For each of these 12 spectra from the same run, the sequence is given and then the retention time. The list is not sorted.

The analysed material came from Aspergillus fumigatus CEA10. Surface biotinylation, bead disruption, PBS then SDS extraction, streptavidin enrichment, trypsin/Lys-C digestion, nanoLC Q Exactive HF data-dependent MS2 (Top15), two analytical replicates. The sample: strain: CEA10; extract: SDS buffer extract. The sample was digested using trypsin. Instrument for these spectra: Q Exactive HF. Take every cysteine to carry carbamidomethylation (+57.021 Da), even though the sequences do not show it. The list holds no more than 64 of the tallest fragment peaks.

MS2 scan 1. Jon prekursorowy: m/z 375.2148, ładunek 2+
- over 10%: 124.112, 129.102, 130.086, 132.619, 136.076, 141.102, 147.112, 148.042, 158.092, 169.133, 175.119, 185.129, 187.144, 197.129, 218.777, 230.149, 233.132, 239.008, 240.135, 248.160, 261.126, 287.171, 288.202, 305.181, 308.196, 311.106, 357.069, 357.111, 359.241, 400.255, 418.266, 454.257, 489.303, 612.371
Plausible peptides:
1. M[+15.9949]LALGTK	firm, 99%
Ion assignments:
y1-H2O: 129.102
y1: 147.112
y3: 305.181
a2: 233.132
y5: 489.303
y4: 418.266
y1-NH3: 130.086
y2: 248.160
y3-H2O: 287.171
int. LA: 185.129
y2-H2O: 230.149
b2: 261.126
y4-H2O: 400.255
b2-CH4SO: 197.129
RT: 37.9 min

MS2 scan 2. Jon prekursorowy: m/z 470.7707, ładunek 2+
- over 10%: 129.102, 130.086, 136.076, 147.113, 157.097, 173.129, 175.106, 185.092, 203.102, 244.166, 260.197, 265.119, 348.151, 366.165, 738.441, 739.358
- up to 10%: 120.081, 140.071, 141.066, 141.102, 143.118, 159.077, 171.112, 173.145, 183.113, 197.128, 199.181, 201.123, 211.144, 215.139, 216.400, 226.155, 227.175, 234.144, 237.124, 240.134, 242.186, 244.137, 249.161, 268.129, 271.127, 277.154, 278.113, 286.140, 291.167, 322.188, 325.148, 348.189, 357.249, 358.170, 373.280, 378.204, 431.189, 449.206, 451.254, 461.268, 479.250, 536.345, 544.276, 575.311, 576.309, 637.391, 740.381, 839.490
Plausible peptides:
1. TTTTYILK	firm, 99%
Ion assignments:
y1-NH3: 130.086
Y immonium: 136.076
y1-H2O: 129.102
y1: 147.113
a2: 175.106
y2: 260.197
b2: 203.102
y6: 738.441
b2-H2O: 185.092
int. TTY: 366.165
int. TY: 265.119
int. YI-CO: 249.161
y3: 373.280
int. IL-CO: 199.181
y4: 536.345
y5: 637.391
int. TYI: 378.204
b3-H2O: 286.140
int. TTYI: 479.250
int. YI: 277.154
int. TY-CO: 237.124
y2-H2O: 242.186
int. IL: 227.175
y7: 839.490
RT: 75.5 min

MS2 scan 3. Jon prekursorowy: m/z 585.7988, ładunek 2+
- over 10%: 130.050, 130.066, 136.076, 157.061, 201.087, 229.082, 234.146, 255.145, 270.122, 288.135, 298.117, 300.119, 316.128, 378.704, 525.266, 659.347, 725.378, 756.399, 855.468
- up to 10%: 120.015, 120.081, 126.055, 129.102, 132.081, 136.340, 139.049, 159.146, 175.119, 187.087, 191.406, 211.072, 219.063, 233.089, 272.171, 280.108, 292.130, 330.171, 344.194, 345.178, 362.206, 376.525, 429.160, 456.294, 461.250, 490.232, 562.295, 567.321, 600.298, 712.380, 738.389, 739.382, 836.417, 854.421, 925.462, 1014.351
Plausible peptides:
1. EWVPPTQASR	firm, 99%
Ion assignments:
y7: 756.399
y6: 659.347
a2: 288.135
b2: 316.128
b2-H2O: 298.117
y8: 855.468
y7 2+: 378.704
y5: 562.295
y7-NH3: 739.382
y1: 175.119
y4: 461.250
y7-H2O: 738.389
RT: 52.8 min

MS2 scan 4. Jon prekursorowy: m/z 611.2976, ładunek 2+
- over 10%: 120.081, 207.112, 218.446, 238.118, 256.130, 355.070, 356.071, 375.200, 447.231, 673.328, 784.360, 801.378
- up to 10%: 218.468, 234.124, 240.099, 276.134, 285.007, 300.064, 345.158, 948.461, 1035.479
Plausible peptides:
1. VSSFQPEGSQR	firm, 99%
Ion assignments:
y6: 673.328
F immonium: 120.081
y4: 447.231
y7: 801.378
b3-H2O: 256.130
y7-NH3: 784.360
y9: 1035.479
int. FQ: 276.134
y8: 948.461
RT: 26.4 min

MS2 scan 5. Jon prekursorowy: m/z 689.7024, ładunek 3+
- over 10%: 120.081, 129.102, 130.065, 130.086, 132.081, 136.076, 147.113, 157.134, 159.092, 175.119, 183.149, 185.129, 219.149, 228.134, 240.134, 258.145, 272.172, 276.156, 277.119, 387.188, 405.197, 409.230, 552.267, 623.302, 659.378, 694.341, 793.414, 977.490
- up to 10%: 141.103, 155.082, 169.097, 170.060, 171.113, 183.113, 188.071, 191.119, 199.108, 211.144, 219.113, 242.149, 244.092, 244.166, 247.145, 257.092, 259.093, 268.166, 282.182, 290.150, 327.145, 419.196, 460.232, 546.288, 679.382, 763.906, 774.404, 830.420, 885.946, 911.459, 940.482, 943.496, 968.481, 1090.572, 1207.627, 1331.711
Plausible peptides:
1. LALNEYRPAVFVAAFEEK	firm, 99%
Ion assignments:
F immonium: 120.081
a2: 157.134
b2: 185.129
y1-H2O: 129.102
y6: 694.341
y2: 276.156
y2-H2O: 258.145
Y immonium: 136.076
y1: 147.113
y4: 552.267
y1-NH3: 130.086
y3-H2O: 387.188
y5: 623.302
int. FE: 277.119
y3: 405.197
y7: 793.414
int. VF-CO: 219.149
int. LN: 228.134
int. AV: 171.113
int. AF: 219.113
y8: 940.482
int. PAV: 268.166
int. PA: 169.097
int. VF: 247.145
y13 2+: 763.906
int. AAF: 290.150
int. AF-CO: 191.119
int. PA-CO: 141.103
int. VAA: 242.149
int. NE: 244.092
int. EE: 259.093
y11: 1207.627
int. AAFE: 419.196
RT: 94.9 min

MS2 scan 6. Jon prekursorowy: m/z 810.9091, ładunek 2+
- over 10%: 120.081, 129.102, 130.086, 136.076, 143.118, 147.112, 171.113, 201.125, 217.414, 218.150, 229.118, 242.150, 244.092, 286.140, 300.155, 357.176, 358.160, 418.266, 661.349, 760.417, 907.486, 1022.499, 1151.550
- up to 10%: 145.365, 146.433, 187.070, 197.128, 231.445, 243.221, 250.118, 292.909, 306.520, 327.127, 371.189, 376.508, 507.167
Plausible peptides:
1. AVADLEDFVNETVAK	firm, 99%
Ion assignments:
a2: 143.118
b2: 171.113
b4: 357.176
y6: 661.349
int. ADL: 300.155
y4: 418.266
int. VAD: 286.140
y7: 760.417
y1-H2O: 129.102
y10: 1151.550
y1: 147.112
F immonium: 120.081
int. DLE: 358.160
y2-NH3: 201.125
y2: 218.150
y1-NH3: 130.086
y8: 907.486
int. DL: 229.118
int. NE: 244.092
b3: 242.150
int. AD: 187.070
RT: 86.1 min

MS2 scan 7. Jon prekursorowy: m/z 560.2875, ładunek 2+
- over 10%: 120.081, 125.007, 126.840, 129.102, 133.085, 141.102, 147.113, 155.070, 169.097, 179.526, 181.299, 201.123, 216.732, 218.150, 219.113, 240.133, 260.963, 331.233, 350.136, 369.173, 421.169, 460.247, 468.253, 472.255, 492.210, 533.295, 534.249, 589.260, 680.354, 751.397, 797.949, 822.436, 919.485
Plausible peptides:
1. [+42.0106]-SAPAAFSDIAK	firm, 99%
Ion assignments:
int. AP-CO: 141.102
int. AP: 169.097
y8: 822.436
y7: 751.397
int. APA: 240.133
F immonium: 120.081
y2: 218.150
y1-H2O: 129.102
y6: 680.354
y1: 147.113
int. AFSD: 421.169
y5: 533.295
y3: 331.233
int. PAAFSD: 589.260
y2-NH3: 201.123
int. FSD: 350.136
y9: 919.485
y9 2+: 460.247
b4: 369.173
int. AF: 219.113
RT: 60.0 min

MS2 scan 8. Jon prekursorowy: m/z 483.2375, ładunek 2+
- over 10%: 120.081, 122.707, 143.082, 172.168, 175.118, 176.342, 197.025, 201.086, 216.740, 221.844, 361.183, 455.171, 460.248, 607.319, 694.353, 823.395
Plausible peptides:
1. AAESFVADR	firm, 99%
Ion assignments:
y1: 175.118
y6: 694.353
F immonium: 120.081
b2: 143.082
y4: 460.248
y7: 823.395
y3: 361.183
y5: 607.319
int. AE: 201.086
RT: 37.5 min

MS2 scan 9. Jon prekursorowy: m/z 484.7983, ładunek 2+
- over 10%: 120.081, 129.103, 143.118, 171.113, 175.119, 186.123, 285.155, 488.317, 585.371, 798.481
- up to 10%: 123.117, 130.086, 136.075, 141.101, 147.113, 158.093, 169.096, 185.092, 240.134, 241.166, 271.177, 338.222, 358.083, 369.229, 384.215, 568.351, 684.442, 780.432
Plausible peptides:
1. GLNVPSILR	firm, 99%
Ion assignments:
y5: 585.371
a2: 143.118
b3: 285.155
y1: 175.119
b2: 171.113
y7: 798.481
y4: 488.317
y5-NH3: 568.351
int. PS: 185.092
y6: 684.442
y1-NH3: 158.093
y2-NH3: 271.177
RT: 83.7 min

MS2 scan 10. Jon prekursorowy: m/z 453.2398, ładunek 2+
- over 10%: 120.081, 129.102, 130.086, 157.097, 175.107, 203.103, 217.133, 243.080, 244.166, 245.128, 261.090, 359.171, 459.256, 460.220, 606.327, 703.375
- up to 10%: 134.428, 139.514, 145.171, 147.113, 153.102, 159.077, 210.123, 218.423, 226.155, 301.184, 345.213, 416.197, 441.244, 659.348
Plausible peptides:
1. TTPFNTPK	firm, 99%
Ion assignments:
y1-NH3: 130.086
a2: 175.107
y6: 703.375
y5: 606.327
y2: 244.166
int. PF-CO: 217.133
int. PF: 245.128
b2: 203.103
int. TPFN: 460.220
int. PFN: 359.171
F immonium: 120.081
y1-H2O: 129.102
y4: 459.256
y1: 147.113
y2-H2O: 226.155
y3: 345.213
y4-H2O: 441.244
RT: 29.5 min

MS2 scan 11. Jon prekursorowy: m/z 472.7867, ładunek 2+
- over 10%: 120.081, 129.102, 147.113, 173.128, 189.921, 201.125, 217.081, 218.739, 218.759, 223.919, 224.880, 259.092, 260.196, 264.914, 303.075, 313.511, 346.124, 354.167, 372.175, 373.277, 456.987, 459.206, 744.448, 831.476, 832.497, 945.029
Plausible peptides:
1. LSEELILK	firm, 99%
Ion assignments:
int. SEE: 346.124
y1-H2O: 129.102
y7: 831.476
y2: 260.196
b4: 459.206
a2: 173.128
int. EEL: 372.175
y3: 373.277
y1: 147.113
b2: 201.125
y6: 744.448
int. EEL-H2O: 354.167
RT: 51.1 min

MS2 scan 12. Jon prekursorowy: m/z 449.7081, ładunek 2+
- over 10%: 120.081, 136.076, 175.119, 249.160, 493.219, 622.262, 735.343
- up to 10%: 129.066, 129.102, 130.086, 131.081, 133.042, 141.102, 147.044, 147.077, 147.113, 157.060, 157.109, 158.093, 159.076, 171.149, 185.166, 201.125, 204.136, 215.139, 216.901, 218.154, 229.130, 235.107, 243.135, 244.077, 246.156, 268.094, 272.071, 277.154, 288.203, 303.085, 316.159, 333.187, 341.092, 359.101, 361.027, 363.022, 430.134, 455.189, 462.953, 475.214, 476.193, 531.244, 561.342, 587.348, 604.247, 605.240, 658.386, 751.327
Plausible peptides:
1. YLECSAR	firm, 99%
Ion assignments:
Y immonium: 136.076
y5: 622.262
a2: 249.160
y4: 493.219
y1: 175.119
y6: 735.343
y1-NH3: 158.093
y3: 333.187
y5-H2O: 604.247
int. LE-CO: 215.139
y5-NH3: 605.240
y2-NH3: 229.130
b2: 277.154
y3-NH3: 316.159
C(cam) immonium: 133.042
int. SA: 159.076
y2: 246.156
y4-NH3: 476.193
y1-H2O: 157.109
int. LE: 243.135
y4-H2O: 475.214
int. SA-CO: 131.081
RT: 68.7 min